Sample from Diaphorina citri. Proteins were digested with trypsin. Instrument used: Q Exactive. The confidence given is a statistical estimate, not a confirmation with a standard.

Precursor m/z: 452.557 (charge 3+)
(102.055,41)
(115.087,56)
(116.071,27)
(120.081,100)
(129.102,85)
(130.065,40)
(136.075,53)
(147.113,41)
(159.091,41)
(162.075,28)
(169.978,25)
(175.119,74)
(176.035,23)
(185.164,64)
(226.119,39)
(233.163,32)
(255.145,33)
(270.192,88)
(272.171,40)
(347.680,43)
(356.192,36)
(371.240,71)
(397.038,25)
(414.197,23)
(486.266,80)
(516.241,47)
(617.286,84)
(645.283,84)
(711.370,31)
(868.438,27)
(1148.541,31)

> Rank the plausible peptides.
RIPC(+45.99)EPQDVPR
Conf.: near certain
Alternatives: none in contention

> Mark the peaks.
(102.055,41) imm. E
(115.087,56) unknown
(116.071,27) unknown
(120.081,100) unknown
(129.102,85) unknown
(130.065,40) unknown
(136.075,53) unknown
(147.113,41) unknown
(159.091,41) unknown
(162.075,28) unknown
(169.978,25) unknown
(175.119,74) y1
(176.035,23) unknown
(185.164,64) unknown
(226.119,39) internal PQ
(233.163,32) unknown
(255.145,33) y2-NH3
(270.192,88) b2
(272.171,40) y2
(347.680,43) y6-NH3++
(356.192,36) y6++
(371.240,71) y3
(397.038,25) unknown
(414.197,23) unknown
(486.266,80) y4
(516.241,47) b4
(617.286,84) a5
(645.283,84) b5
(711.370,31) y6
(868.438,27) unknown
(1148.541,31) unknown

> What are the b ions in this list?
b2, b4 and b5.

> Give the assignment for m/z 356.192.
The peak at m/z 356.192 comes from y6++, that is, the last 6 residues (PQDVPR), charge 2+.

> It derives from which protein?
Basement membrane-specific heparan sulfate proteoglycan core protein (LOC103509453, A0A3Q0ITJ2), residues 938 to 948.